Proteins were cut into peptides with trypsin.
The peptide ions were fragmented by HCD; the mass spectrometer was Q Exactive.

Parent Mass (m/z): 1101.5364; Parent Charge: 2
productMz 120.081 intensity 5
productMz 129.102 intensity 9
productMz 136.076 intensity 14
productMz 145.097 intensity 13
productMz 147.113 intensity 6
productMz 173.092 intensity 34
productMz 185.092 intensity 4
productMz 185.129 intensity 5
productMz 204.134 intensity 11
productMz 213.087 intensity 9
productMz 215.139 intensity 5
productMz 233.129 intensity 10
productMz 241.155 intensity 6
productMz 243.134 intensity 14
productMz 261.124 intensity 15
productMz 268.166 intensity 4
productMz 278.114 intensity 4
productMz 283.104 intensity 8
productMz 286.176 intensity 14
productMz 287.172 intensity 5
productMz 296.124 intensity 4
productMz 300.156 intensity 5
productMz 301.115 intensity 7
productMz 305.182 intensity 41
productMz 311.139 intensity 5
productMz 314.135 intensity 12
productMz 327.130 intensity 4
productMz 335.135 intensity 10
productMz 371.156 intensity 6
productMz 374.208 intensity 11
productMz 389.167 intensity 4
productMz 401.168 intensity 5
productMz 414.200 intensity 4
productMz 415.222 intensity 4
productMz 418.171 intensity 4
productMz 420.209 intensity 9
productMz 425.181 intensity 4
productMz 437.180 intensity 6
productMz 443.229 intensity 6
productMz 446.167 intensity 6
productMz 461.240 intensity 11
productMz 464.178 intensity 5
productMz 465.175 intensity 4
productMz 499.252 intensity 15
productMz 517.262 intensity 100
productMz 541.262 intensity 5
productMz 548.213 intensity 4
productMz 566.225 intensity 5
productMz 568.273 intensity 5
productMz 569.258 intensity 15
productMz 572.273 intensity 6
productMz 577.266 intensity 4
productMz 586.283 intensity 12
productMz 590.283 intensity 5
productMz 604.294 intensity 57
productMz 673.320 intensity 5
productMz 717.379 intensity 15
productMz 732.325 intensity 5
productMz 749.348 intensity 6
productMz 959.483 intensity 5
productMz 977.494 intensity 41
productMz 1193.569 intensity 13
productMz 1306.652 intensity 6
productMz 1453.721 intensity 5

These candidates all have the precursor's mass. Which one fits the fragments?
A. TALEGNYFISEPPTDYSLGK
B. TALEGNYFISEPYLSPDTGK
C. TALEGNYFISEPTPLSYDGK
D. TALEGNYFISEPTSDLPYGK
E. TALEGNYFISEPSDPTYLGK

It's B: TALEGNYFISEPYLSPDTGK. For the b and y ions, the match counts are 11 for A, 16 for B, 12 for C, 11 for D and 11 for E.

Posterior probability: 0.99
Fragment matches: 120.081 (immonium F), 129.102 (y1-H2O), 136.076 (immonium Y), 145.097 (a2), 147.113 (y1), 173.092 (b2), 185.092 (internal SP), 185.129 (internal AL), 204.134 (y2), 213.087 (internal PD), 215.139 (internal LE-CO), 233.129 (internal PY-CO), 243.134 (internal LE), 261.124 (internal PY), 268.166 (b3-H2O), 278.114 (internal NY), 283.104 (internal EGN-H2O), 286.176 (b3), 287.172 (y3-H2O), 296.124 (internal SEP-H2O), 300.156 (internal LEG), 301.115 (internal EGN), 305.182 (y3), 311.139 (internal YF), 314.135 (internal SEP), 335.135 (internal GNY), 371.156 (internal PDTG), 374.208 (internal PYL), 401.168 (internal SPDT), 414.200 (internal LEGN), 415.222 (b4), 420.209 (y4), 425.181 (internal NYF), 461.240 (internal PYLS), 464.178 (internal EGNY), 499.252 (y5-H2O), 517.262 (y5), 568.273 (b6-H2O), 569.258 (b6-NH3), 586.283 (b6), 604.294 (y6), 673.320 (internal PYLSPD), 717.379 (y7), 732.325 (b7-NH3), 749.348 (b7), 959.483 (y9-H2O), 977.494 (y9), 1193.569 (y11), 1306.652 (y12), 1453.721 (y13)